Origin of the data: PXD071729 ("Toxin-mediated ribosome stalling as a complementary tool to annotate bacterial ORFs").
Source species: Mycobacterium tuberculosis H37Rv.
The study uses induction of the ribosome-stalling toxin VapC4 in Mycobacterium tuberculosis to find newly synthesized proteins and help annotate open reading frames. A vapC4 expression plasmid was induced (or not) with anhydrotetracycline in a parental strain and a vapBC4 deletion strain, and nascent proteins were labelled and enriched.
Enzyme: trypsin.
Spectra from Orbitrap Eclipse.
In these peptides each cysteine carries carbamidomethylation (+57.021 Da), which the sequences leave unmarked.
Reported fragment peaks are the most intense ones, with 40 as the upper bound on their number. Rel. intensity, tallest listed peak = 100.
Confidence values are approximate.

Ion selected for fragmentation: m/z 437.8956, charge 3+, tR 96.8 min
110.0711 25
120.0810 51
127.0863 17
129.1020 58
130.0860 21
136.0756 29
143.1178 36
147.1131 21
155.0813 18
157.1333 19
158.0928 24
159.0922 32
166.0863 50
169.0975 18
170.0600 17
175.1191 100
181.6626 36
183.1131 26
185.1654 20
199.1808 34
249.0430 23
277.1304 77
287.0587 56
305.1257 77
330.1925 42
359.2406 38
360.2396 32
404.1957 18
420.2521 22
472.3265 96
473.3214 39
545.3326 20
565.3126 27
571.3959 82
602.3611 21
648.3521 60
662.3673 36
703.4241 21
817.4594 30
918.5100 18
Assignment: VM(+15.99)FTGGTEIGRK
Conf.: 99%
Mods: oxidation on M2; Elemental formula: C56H94N16O18S; Explained intensity: 23%
Fragment matches:
120.0810	immonium F
129.1020	y1-H2O
130.0860	y1-NH3
147.1131	y1
183.1131	b2-CH4SO
360.2396	y3
473.3214	y4
602.3611	y5
703.4241	y6
817.4594	y8
918.5100	y9